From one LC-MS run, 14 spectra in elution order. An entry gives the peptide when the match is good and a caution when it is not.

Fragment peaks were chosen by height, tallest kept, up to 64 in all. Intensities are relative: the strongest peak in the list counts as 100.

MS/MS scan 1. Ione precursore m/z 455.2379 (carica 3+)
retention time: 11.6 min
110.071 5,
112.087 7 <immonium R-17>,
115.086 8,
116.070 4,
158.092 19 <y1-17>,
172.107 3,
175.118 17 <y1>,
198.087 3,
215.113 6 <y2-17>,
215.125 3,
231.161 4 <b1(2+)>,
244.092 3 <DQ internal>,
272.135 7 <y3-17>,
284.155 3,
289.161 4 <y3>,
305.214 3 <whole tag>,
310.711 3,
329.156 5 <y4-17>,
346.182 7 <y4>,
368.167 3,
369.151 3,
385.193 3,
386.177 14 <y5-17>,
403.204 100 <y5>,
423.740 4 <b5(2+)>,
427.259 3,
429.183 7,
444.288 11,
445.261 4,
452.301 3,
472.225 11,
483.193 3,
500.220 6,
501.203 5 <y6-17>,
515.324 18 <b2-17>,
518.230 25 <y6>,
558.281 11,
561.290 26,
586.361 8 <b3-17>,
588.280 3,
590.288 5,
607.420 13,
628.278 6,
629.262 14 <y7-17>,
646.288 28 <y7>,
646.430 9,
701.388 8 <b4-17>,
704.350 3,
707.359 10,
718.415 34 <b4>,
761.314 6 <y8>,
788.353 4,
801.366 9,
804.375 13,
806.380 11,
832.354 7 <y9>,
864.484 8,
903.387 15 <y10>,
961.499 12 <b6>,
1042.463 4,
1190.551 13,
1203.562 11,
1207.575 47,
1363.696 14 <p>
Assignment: [TMTpro]-RAADQN[Deamidated]GGGGR
Confidence: 0.99
Calculated monoisotopic mass: 1362.6925 Da
Error: -0.4 ppm
Bonds covered: 9 of 10
Species: Mus musculus
Observed mass: 1362.692 Da

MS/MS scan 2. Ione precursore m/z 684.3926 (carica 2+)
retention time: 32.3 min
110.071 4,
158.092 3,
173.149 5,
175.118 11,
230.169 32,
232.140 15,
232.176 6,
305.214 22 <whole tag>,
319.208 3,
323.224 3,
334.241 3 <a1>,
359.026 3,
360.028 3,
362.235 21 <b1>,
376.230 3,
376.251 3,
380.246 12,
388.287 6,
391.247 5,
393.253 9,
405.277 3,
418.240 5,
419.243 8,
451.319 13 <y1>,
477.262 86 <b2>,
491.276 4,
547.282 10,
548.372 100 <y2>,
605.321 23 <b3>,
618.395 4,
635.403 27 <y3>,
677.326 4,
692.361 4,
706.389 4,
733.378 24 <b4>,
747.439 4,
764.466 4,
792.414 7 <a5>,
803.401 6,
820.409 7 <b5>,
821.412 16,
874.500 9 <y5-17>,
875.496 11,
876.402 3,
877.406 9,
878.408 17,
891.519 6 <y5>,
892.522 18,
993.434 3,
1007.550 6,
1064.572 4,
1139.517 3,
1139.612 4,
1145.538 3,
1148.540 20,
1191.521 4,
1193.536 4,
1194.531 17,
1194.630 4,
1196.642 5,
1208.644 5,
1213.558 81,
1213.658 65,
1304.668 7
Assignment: [TMTpro]-GN[Deamidated]QQSPK[TMTpro]
Confidence: 0.99
Calculated monoisotopic mass: 1366.7702 Da
Error: +0.3 ppm
Bonds covered: 6 of 6
Species: Mus musculus
Observed mass: 1366.771 Da

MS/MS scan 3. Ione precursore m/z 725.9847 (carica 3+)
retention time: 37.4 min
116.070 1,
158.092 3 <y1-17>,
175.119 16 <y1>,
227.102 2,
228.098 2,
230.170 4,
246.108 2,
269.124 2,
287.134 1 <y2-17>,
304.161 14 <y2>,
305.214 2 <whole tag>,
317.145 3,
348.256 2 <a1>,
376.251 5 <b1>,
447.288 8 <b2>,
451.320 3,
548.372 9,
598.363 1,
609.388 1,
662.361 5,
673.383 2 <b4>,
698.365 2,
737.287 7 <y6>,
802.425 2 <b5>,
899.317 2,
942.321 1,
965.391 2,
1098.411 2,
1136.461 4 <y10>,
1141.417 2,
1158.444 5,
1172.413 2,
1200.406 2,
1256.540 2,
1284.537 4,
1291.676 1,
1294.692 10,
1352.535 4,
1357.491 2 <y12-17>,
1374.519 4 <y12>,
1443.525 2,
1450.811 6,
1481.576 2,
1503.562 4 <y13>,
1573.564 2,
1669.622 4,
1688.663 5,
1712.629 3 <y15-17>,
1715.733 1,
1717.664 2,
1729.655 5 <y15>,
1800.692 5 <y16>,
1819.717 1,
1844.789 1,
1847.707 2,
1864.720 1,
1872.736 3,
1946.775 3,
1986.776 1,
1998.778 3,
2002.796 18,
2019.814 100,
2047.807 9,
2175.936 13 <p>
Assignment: [TMTpro]-AAPEESEAQAEGC[Carbamidomethyl]SEER + a sodium ion in place of a proton (+21.982 Da) (site open)
Confidence: 0.90
Species: Mus musculus
Observed mass: 2174.932 Da

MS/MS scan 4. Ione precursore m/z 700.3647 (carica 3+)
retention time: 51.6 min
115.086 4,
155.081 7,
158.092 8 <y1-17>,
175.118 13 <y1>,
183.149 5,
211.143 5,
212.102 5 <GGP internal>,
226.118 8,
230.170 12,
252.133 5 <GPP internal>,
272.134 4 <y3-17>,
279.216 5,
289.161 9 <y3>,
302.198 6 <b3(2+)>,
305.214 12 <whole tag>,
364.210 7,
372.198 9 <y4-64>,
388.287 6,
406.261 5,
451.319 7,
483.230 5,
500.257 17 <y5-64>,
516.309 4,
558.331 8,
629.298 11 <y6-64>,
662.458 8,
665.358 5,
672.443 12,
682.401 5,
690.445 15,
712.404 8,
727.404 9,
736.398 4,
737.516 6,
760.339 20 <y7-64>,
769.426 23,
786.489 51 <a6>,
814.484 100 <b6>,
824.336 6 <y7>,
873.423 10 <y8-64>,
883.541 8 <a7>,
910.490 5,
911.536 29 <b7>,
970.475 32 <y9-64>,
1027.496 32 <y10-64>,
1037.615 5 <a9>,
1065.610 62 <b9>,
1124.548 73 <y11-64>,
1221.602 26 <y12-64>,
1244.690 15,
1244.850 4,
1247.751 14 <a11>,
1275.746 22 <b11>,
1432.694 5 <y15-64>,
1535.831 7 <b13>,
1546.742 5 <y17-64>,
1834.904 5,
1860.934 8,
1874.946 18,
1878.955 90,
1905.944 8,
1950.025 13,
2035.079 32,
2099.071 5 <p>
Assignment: [TMTpro]-R[Dimethyl]GGPGGPPGPLMEQM[Oxidation]GGR
Confidence: 0.25
Could also be: [TMTpro]-R[Dimethyl]GGPGGPPGPLM[Oxidation]EQMGGR, 0.10
The doubt is over which residue is modified.
Observed mass: 2098.072 Da

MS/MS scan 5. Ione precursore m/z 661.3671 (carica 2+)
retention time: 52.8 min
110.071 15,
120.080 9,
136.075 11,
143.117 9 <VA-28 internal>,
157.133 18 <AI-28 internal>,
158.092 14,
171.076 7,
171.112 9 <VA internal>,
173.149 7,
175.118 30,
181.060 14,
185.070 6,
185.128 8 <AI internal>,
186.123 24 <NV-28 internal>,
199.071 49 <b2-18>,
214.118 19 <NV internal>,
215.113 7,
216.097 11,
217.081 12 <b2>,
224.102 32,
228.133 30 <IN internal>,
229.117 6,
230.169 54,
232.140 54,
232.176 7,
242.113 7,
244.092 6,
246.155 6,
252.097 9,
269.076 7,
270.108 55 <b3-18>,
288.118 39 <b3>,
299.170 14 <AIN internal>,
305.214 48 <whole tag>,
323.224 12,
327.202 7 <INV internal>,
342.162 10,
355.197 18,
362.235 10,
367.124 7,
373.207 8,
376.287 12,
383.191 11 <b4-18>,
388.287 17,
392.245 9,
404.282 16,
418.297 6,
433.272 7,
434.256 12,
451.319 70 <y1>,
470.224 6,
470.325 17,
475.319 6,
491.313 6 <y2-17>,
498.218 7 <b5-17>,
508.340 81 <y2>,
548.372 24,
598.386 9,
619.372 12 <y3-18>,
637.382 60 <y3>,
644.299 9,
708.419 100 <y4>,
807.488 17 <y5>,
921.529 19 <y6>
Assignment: ESAINVAEGK[TMTpro]
Confidence: 0.99
Calculated monoisotopic mass: 1320.7210 Da
Error: -1.0 ppm
Bonds covered: 8 of 9
Species: Mus musculus
Observed mass: 1320.720 Da

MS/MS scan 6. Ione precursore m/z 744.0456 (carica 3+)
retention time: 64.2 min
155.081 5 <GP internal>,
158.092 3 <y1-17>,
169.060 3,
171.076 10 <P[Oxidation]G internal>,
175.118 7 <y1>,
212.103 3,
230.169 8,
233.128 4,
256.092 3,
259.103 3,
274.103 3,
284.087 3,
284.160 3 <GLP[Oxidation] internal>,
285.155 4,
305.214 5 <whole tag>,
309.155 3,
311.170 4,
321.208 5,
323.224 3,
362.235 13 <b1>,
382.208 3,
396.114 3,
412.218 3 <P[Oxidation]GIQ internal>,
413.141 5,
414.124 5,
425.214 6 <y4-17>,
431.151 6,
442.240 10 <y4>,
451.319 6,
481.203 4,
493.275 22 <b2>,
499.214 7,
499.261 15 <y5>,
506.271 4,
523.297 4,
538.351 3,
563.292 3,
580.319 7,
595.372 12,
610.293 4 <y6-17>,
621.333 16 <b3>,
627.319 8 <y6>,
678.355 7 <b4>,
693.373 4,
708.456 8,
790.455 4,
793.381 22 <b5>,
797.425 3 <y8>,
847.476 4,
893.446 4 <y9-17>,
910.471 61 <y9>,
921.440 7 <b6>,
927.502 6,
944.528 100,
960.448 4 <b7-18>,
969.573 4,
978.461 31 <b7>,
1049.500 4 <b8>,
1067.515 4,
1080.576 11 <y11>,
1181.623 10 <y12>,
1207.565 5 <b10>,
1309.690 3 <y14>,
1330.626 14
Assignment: [TMTpro]-GMQGDQGATGLP[Oxidation]GIQGPP[Oxidation]GR
Confidence: 0.70
Observed mass: 2229.115 Da

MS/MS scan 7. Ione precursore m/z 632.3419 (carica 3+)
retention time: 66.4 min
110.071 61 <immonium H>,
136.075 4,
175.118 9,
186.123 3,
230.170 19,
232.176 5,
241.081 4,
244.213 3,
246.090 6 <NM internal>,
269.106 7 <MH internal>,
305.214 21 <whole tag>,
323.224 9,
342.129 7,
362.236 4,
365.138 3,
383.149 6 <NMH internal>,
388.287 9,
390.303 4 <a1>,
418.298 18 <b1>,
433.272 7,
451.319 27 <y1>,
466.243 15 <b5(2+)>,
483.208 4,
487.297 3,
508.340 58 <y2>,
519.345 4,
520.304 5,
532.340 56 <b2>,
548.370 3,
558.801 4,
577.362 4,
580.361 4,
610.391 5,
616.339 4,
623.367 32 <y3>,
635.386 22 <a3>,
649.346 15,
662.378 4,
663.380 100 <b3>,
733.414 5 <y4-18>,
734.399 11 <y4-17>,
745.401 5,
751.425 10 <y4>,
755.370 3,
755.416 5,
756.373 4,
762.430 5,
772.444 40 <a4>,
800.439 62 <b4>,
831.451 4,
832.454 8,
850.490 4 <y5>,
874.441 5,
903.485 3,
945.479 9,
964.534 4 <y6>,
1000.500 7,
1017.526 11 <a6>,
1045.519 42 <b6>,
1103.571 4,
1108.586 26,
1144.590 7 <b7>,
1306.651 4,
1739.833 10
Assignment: [TMTpro]-LNMHMNVQN[Deamidated]GK[TMTpro]
Confidence: 0.99
Calculated monoisotopic mass: 1894.0050 Da
Error: -0.6 ppm
Bonds covered: 10 of 10
Species: Mus musculus
Observed mass: 1894.004 Da

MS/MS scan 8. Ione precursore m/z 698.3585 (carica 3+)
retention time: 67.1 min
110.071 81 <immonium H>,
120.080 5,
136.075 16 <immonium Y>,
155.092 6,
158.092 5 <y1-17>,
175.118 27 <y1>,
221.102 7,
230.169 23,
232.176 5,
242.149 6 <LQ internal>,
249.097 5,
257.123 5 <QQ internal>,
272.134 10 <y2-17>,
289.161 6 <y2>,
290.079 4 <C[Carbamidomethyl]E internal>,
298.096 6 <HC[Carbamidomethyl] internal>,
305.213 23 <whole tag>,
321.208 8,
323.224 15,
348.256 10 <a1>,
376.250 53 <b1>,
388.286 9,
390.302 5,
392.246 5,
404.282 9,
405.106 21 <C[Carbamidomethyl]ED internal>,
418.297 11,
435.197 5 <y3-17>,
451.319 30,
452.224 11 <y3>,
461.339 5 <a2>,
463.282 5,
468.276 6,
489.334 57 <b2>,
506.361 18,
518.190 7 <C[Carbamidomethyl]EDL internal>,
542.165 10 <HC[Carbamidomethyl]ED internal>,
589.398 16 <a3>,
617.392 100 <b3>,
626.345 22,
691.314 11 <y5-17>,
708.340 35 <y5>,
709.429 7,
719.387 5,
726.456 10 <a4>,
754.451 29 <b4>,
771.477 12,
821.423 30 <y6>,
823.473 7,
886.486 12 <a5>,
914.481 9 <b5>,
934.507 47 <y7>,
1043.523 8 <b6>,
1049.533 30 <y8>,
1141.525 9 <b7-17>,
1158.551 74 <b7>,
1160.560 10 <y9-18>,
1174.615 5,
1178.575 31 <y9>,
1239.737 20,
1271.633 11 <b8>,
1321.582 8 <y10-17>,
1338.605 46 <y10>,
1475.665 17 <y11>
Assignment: [TMTpro]-ALQHC[Carbamidomethyl]EDLIQQYNR as its M+1 isotope
Confidence: 0.99
Calculated monoisotopic mass: 2091.0492 Da
Bonds covered: 12 of 13
Species: Mus musculus
Observed mass: 2092.054 Da (M+1 peak)

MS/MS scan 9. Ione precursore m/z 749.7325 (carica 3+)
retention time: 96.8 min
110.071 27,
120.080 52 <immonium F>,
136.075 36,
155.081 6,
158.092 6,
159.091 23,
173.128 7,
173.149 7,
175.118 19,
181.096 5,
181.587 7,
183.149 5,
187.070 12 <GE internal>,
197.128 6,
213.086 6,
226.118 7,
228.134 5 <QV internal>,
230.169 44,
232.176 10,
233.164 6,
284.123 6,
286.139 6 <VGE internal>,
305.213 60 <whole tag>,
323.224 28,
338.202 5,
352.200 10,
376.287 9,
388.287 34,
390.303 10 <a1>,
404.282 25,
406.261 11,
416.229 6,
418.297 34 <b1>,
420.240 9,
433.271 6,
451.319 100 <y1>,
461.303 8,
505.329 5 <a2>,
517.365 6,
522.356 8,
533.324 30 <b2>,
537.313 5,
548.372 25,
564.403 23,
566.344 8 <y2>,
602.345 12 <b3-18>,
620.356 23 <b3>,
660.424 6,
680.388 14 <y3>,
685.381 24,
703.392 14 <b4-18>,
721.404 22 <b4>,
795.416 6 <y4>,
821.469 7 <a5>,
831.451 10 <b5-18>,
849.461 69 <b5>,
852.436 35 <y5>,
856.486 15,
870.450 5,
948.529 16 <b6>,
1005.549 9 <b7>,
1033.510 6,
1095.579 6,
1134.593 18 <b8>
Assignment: [TMTpro]-LDSTQVGEFLGDNDK[TMTpro] as its M+1 isotope
Confidence: 0.99
Calculated monoisotopic mass: 2245.1723 Da
Bonds covered: 13 of 14
Species: Mus musculus
Observed mass: 2246.176 Da (M+1 peak)

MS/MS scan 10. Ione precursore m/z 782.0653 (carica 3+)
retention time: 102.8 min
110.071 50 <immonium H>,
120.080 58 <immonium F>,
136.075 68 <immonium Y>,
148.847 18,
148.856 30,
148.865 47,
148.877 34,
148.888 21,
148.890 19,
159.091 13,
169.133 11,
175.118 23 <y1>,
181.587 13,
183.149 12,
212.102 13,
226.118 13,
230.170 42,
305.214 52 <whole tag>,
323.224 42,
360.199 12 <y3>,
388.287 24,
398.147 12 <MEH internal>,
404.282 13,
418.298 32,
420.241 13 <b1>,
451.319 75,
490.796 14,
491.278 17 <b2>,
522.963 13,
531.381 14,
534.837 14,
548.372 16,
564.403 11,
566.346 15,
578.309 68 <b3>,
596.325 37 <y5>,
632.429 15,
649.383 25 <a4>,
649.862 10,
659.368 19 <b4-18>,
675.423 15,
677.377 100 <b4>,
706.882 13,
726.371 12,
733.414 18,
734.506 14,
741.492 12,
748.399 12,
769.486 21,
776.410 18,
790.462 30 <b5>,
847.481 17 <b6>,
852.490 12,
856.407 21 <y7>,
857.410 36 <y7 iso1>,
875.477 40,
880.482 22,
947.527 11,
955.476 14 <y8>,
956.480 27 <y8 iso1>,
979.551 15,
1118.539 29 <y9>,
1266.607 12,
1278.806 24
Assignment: [TMTpro]-DASVIGTEFYVMEHVQGR as its M+2 isotope
Confidence: 0.99
Calculated monoisotopic mass: 2341.1697 Da
Bonds covered: 12 of 17
Species: Mus musculus
Observed mass: 2343.174 Da (M+2 peak)

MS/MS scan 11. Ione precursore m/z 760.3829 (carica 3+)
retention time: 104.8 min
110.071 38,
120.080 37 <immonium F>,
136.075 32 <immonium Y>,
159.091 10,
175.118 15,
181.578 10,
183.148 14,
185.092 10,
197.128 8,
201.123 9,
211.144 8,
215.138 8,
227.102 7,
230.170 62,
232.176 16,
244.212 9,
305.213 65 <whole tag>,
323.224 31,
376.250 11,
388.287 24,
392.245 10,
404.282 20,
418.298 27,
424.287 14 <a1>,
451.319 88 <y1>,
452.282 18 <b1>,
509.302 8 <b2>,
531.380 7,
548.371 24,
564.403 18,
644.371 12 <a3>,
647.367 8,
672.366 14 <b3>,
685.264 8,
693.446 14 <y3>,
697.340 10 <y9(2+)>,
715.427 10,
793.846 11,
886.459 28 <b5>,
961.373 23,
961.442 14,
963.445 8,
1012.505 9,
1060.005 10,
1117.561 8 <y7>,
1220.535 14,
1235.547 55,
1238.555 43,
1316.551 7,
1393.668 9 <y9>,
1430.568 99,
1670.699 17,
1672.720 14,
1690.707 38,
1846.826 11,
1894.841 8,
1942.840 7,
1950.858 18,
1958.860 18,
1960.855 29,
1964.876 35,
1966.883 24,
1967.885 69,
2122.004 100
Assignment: [TMTpro]-FGYVDFESAEDLEK[TMTpro] and a sodium ion in place of a proton (+21.982 Da), position not fixed by the fragments
Confidence: 0.90
Species: Mus musculus
Observed mass: 2278.127 Da

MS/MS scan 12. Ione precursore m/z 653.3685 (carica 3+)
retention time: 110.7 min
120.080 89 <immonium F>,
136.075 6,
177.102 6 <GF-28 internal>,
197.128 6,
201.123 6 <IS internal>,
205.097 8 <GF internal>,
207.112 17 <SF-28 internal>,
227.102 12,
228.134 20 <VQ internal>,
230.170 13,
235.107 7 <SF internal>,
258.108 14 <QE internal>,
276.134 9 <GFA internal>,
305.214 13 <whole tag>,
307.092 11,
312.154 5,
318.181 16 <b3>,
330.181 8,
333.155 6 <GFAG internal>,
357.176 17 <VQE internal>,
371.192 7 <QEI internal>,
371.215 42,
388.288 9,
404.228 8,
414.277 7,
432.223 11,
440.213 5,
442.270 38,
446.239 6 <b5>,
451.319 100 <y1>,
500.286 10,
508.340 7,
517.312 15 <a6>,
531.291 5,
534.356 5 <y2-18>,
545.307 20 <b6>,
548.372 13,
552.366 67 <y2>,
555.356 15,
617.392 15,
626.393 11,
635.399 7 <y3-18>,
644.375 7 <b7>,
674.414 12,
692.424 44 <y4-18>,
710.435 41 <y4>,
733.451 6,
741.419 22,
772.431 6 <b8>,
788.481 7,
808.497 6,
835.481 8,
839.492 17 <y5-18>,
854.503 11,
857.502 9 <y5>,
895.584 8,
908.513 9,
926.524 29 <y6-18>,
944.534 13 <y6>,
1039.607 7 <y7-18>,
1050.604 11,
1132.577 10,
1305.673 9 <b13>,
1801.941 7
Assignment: LGFAGVVQEISFGTTK[TMTpro]
Confidence: 0.99
Calculated monoisotopic mass: 1957.0845 Da
Error: -0.4 ppm
Bonds covered: 11 of 15
Species: Mus musculus
Observed mass: 1957.084 Da

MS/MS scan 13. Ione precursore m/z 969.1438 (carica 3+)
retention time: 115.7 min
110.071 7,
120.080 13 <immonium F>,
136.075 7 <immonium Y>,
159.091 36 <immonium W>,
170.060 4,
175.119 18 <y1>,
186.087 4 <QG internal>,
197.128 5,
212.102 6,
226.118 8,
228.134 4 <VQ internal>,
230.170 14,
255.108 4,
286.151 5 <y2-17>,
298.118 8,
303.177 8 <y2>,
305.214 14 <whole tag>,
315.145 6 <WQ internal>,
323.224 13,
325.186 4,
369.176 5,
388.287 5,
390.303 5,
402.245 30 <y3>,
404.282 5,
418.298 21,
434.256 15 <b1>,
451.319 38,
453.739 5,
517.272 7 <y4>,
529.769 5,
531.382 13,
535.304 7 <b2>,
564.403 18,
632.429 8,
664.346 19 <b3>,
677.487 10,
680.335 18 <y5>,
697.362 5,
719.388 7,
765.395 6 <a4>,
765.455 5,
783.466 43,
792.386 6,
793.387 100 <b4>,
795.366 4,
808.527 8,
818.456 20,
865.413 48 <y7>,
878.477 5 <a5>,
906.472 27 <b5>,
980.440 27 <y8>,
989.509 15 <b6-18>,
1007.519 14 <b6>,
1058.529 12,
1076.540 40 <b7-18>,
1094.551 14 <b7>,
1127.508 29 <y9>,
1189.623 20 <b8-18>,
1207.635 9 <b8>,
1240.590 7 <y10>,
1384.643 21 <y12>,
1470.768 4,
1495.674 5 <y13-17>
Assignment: [TMTpro]-ETEEITSLWQGSLFN[Deamidated]ANYDVQR
Confidence: 0.85
Could also be: [TMTpro]-ETEEITSLWQGSLFNAN[Deamidated]YDVQR, 0.10
The doubt is over which residue is modified.
Calculated monoisotopic mass: 2904.4102 Da
Error: -0.2 ppm
Bonds covered: 18 of 21
Species: Mus musculus
Observed mass: 2904.410 Da

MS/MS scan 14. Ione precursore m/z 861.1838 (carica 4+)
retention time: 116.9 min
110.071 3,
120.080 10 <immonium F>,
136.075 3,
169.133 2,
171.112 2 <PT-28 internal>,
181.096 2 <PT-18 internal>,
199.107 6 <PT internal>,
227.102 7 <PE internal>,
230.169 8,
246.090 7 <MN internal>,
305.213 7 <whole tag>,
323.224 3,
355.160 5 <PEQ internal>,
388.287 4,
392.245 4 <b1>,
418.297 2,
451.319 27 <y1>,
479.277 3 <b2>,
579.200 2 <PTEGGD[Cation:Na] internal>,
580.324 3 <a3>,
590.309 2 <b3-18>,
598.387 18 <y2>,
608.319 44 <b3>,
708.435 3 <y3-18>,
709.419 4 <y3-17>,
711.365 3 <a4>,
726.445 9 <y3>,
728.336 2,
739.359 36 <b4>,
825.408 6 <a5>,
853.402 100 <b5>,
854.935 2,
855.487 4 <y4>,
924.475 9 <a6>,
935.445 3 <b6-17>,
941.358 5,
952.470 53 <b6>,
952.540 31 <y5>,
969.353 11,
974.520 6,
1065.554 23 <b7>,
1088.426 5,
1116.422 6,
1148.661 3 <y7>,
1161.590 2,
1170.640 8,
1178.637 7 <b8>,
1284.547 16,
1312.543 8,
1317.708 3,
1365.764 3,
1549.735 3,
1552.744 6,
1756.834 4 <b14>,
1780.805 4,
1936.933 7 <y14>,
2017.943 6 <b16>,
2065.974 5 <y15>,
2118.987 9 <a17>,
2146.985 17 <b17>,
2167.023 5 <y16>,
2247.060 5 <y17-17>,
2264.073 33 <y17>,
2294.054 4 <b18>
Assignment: [TMTpro]-SSEMNVLIPTEGGDFNEFPVPEQFK[TMTpro] with a sodium ion in place of a proton (+21.982 Da) (unlocalised)
Confidence: 0.90
Species: Mus musculus
Observed mass: 3440.706 Da

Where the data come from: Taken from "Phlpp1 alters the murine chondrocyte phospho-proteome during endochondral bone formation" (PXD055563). Species sampled: Mus musculus. The sample: material: chondrocytes; extract: total protein (unenriched); fraction: 11. Enzymatic digestion was performed using trypsin. Acquired on Orbitrap Fusion Lumos.